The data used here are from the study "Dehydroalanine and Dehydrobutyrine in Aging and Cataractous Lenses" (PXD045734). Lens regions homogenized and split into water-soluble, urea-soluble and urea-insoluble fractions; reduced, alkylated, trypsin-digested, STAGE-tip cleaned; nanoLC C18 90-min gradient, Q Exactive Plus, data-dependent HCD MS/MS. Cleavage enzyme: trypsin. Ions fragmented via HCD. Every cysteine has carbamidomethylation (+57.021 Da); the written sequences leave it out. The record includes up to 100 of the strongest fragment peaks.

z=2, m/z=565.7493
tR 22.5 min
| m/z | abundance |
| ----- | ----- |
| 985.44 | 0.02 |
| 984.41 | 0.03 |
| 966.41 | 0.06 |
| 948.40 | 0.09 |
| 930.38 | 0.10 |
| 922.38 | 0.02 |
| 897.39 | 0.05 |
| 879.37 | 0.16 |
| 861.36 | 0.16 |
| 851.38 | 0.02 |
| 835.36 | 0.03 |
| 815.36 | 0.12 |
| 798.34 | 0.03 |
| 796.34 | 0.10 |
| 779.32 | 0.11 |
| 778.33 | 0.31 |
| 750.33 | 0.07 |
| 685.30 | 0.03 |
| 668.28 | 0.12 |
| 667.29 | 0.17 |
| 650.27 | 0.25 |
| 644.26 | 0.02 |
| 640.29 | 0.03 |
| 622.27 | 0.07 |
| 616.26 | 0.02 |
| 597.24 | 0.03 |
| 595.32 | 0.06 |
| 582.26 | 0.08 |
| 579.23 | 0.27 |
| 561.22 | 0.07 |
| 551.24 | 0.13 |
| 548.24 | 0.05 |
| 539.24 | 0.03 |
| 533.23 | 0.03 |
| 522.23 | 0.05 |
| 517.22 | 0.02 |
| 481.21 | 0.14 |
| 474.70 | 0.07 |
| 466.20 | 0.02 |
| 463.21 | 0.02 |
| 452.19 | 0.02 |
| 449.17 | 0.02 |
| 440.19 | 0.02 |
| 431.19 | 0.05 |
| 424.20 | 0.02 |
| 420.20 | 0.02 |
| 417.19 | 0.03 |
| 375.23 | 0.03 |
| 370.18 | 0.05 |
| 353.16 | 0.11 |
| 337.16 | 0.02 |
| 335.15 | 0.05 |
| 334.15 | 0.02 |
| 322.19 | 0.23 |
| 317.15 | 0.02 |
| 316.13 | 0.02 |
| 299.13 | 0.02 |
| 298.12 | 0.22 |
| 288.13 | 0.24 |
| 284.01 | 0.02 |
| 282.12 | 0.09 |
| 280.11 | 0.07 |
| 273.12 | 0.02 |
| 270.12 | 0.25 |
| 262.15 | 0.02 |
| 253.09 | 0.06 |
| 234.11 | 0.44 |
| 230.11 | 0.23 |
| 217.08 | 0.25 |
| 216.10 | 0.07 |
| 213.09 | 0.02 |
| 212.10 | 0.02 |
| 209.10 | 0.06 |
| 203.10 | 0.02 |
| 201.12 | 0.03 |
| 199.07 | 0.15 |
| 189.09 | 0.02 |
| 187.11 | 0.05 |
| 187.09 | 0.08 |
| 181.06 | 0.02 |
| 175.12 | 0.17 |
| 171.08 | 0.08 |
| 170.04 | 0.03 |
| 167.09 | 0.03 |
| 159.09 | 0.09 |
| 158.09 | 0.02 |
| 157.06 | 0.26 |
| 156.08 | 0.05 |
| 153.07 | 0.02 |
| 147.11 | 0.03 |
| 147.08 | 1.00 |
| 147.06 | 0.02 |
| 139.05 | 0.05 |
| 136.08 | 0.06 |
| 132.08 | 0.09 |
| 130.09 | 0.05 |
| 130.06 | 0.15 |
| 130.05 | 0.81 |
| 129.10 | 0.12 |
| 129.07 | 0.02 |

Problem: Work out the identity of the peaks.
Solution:
y1: 147.08
y2: 234.11
y3: 335.15
y4: 463.21
y8: 815.36
b2: 316.13
b5: 597.24
b6: 668.28
b7: 796.34
b8: 897.39
b9: 984.41
y1-H2O: 129.07
y1-NH3: 130.05
y2-H2O: 216.10
y2-NH3: 217.08
y3-H2O: 317.15
y5-NH3: 517.22
y8-NH3: 798.34
b2-H2O: 298.12
b5-H2O: 579.23
b6-H2O: 650.27
b7-H2O: 778.33
b8-H2O: 879.37
b8-H2O 2+: 440.19
b9-H2O: 966.41
a2: 288.13
a6: 640.29
int. TS-H2O: 171.08
int. TS: 189.09
int. HA: 209.10
int. QT-H2O: 212.10
int. QT: 230.11
int. GSH: 282.12
int. HAQ: 337.16
int. GSHA: 353.16
int. SHAQ: 424.20
immonium W: 159.09

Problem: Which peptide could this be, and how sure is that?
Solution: EWGSHAQTSQ (secure)

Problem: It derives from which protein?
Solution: Beta-crystallin A3 (CRYBA1, P05813), residues 197 to 206.

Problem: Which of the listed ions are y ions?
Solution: y1, y2, y3, y4 and y8.

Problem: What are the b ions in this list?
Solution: b2, b5, b6, b7, b8 and b9.

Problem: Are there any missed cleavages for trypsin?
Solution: There are none.